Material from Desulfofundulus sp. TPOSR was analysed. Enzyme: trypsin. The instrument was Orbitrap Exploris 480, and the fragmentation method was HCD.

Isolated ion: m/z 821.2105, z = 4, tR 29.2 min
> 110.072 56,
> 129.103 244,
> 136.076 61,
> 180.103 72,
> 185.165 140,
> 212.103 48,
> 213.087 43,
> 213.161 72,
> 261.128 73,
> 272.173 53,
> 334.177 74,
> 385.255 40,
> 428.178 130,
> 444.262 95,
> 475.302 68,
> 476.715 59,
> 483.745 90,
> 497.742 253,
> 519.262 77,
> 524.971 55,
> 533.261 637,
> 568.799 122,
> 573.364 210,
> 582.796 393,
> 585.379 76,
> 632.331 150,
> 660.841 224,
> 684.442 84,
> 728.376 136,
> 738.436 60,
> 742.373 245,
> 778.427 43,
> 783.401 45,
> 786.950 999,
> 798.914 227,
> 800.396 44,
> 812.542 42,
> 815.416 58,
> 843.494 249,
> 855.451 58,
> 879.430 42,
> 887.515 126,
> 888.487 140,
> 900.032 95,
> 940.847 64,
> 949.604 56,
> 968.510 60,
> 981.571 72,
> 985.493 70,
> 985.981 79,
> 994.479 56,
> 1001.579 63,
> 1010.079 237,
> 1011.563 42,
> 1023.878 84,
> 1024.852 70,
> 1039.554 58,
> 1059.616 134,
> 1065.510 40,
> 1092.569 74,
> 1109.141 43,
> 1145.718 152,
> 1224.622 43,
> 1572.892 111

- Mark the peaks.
  - y2 +PR, 272.173
- y3 +I, 385.255
- y5 +SI, 585.379
- y6 +V, 684.442
- y7 +K, 812.542
- y8 +H, 949.604
- y8++, 475.302
- y10 +PV, 1145.718
- y10++, 573.364
- y14, 1572.892
- y14++, 786.950
- y14+++, 524.971
- y15++ +L, 843.494
- y16++ +L, 900.032
- y17++ +Y, 981.571
- y18++ +G, 1010.079
- y19++ +V, 1059.616
- y20++ +V, 1109.141
- y28+++, 1023.878
- b2 +LV, 213.161
- b7, 800.396
- b9 +GH, 994.479
- b9++, 497.742
- b10 +A, 1065.510
- b10++, 533.261
- b11++ +V, 582.796
- b12++ +V, 632.331
- b13++ +G, 660.841
- b14++ +Y, 742.373
- b15++ +L, 798.914
- b16++ +L, 855.451
- a2, 185.165
- internal PN, 212.103
- internal DP, 213.087
- internal GYL, 334.177
- internal PNTD, 428.178
- imm H, 110.072
- imm Y, 136.076

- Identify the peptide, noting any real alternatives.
  LVSYHEAGHAVVGYLLPNTDPVHKVSIIPR
Conf.: probable
Lower-ranked matches: none